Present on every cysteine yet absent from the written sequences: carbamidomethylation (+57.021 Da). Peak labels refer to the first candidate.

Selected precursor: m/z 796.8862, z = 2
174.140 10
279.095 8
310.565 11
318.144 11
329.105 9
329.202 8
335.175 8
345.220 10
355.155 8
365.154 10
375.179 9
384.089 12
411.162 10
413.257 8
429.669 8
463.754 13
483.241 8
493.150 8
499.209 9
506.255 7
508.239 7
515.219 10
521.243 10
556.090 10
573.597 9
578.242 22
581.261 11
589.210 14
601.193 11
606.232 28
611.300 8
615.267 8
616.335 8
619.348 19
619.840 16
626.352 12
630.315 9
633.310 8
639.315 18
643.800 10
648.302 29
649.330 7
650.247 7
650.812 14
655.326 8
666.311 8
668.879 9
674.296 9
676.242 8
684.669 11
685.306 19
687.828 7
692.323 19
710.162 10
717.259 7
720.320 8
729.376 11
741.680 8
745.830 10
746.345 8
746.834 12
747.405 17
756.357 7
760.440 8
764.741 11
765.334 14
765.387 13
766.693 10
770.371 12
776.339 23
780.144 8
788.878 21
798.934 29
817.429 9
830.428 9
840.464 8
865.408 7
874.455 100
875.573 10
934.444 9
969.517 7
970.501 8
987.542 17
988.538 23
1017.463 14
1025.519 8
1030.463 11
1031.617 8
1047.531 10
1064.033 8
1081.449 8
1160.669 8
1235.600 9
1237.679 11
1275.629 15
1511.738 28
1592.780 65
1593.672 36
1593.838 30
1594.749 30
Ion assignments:
345.220,y3+ +LGR
633.310,y5+ +QC
817.429,y7+ +AL
874.455,y8+ +G
987.542,y9+ +L
1275.629,y11+ +CQ
318.144,b3+ +LGM[+15.9949]
606.232,b5+ +CQ
776.339,b7+ +LG
729.376,y6-NH3+
970.501,y9-NH3+
589.210,b5-NH3+
578.242,a5+
Proposed sequence: LGM[+15.9949]CQLGALQCLGR [0.90]
Elemental formula: C64H113N21O20S3
Theoretical neutral mass: 1591.7633 Da
Explained intensity: 21%
Bond coverage: 6 of 13
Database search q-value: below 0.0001
Measured neutral mass: 1591.758 Da
Stretches of unproven order: L1-M3, C4-Q5, A8-L9, Q10-C11, L12-R14

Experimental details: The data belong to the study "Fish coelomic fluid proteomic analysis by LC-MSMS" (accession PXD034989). The digesting enzyme was trypsin. The peptides were measured on timsTOF Pro.